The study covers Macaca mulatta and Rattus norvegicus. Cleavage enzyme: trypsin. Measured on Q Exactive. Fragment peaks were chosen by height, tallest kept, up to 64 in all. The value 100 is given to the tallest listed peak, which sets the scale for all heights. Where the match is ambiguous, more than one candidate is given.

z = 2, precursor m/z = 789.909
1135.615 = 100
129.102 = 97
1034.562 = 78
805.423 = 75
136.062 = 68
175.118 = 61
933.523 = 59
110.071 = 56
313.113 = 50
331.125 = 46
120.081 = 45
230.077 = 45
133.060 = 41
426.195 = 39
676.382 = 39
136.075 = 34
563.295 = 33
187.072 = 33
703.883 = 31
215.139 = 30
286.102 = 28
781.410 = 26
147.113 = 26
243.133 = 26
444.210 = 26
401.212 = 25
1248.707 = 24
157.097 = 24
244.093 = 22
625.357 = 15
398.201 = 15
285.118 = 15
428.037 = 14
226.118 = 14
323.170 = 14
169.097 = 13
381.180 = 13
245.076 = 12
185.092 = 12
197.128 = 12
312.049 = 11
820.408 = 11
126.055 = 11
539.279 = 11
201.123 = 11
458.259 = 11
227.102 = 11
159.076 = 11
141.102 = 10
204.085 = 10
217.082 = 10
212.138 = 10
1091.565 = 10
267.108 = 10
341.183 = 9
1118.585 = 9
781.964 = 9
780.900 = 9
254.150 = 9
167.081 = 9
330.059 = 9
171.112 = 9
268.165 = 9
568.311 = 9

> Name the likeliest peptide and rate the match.
GDGTITTKELGTVMR
Certainty: 99%

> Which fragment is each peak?
y1: 175.118
y5: 563.295
y6: 676.382
y7: 805.423
y8: 933.523
y9: 1034.562
y10: 1135.615
y10(2+): 568.311
y11: 1248.707
y13(2+): 703.883
b3: 230.077
b4: 331.125
b5: 444.210
y8-H2O(2+): 458.259
y10-NH3: 1118.585
b4-H2O: 313.113
b5-H2O: 426.195
precursor-H2O(2+): 780.900
precursor-NH3(2+): 781.410
internal-GT: 159.076
internal-LG: 171.112
internal-TI-H2O: 197.128
internal-TV: 201.123
internal-TI: 215.139
internal-EL: 243.133

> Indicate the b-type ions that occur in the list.
b3, b4 and b5.